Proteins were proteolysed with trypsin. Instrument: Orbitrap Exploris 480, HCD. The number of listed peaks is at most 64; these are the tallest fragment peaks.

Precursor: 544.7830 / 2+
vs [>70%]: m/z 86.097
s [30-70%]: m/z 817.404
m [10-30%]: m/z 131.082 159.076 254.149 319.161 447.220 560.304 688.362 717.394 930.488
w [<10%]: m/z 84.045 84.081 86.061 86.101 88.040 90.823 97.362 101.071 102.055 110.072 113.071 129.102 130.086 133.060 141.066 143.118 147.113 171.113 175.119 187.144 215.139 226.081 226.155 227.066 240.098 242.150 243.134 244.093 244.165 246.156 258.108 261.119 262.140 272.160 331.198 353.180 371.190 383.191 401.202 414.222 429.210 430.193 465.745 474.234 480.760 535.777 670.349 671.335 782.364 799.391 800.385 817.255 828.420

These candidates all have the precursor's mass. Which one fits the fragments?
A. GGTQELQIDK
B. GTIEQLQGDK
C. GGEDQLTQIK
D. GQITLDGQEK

Answer: B (GTIEQLQGDK). For the b and y ions, the match counts are 2 for A, 12 for B, 2 for C and 1 for D.

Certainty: almost certain
Identified fragments: 84.045 = immonium E-H2O; 84.081 = immonium K-NH3; 86.097 = immonium L/I; 88.040 = immonium D; 101.071 = immonium Q; 102.055 = immonium E; 129.102 = y1-H2O; 130.086 = y1-NH3; 131.082 = a2; 141.066 = b2-H2O; 147.113 = y1; 159.076 = b2; 187.144 = internal TI-CO; 215.139 = internal TI; 240.098 = internal EQ-H2O; 242.150 = internal QL; 243.134 = internal IE; 244.165 = a3; 254.149 = b3-H2O; 258.108 = internal EQ; 262.140 = y2; 272.160 = b3; 319.161 = y3; 353.180 = internal IEQ-H2O; 371.190 = internal IEQ; 383.191 = b4-H2O; 401.202 = b4; 429.210 = y4-H2O; 430.193 = y4-NH3; 447.220 = y4; 465.745 = y8^2; 535.777 = prec-H2O^2; 560.304 = y5; 670.349 = y6-H2O; 671.335 = y6-NH3; 688.362 = y6; 799.391 = y7-H2O; 800.385 = y7-NH3; 817.404 = y7; 930.488 = y8